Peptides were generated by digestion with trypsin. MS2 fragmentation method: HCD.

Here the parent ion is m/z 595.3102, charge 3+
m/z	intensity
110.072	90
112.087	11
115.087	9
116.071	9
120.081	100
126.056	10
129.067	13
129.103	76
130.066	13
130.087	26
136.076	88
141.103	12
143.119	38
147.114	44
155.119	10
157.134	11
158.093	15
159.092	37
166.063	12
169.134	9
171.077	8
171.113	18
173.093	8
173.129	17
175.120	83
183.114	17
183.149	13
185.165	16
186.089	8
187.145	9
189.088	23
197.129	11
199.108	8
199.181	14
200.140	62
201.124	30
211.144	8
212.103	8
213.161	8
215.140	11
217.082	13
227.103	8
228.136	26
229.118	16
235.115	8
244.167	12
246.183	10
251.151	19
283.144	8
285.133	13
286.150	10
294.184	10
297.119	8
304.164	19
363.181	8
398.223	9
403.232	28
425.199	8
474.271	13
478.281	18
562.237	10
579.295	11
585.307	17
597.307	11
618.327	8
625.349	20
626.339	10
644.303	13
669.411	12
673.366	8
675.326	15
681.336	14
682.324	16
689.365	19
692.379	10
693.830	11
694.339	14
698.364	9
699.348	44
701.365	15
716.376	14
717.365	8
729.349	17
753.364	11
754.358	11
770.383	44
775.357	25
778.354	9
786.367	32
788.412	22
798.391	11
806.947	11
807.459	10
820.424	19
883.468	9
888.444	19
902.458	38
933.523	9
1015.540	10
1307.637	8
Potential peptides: none found